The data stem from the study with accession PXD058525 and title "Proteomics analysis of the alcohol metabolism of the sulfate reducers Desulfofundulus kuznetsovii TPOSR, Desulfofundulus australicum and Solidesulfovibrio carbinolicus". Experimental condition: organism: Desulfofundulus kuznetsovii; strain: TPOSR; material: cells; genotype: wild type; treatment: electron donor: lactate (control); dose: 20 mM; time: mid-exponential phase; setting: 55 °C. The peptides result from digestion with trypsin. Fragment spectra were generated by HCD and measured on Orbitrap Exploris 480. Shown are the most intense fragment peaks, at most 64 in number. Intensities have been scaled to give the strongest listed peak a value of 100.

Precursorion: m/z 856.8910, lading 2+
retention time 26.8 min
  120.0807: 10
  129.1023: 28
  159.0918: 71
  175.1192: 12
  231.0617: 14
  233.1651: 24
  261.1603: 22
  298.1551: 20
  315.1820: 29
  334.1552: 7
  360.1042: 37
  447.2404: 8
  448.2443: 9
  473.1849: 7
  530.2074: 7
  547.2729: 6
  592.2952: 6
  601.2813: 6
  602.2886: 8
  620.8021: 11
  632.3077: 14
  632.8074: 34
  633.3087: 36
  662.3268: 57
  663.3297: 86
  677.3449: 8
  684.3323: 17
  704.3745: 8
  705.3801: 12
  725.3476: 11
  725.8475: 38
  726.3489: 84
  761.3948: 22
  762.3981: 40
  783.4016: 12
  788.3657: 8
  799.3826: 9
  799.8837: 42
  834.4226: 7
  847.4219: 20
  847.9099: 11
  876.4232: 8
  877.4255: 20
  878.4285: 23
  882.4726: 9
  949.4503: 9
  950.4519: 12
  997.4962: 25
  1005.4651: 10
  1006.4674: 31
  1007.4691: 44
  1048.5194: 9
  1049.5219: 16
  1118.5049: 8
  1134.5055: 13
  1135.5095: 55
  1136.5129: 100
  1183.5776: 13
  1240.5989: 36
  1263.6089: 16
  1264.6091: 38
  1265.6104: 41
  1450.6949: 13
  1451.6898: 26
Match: DDELGWDVVHEEAAK 99%
Calculated monoisotopic mass: 1711.7689 Da
Error: -0.9 ppm
Matched intensity: 21%
Backbone bonds with an ion: 10 of 14
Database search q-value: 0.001
Source protein: Flavorubredoxin (SAMN02745219_01640, A0A1M6G5M6)
Measured neutral mass: 1711.767 Da
Specificity: one end was not made by the enzyme
Stretches of unproven order: E11-K15
Peak labels:
159.0918 imm(W)
360.1042 b3
1240.5989 y11
129.1023 y1-H2O
997.4962 y9
684.3323 y6
231.0617 b2
1183.5776 y10
783.4016 y7
620.8021 y11²⁺
799.3826 y14²⁺
882.4726 y8
677.3449 y12²⁺
473.1849 b4
530.2074 b5
592.2952 y10²⁺
547.2729 y5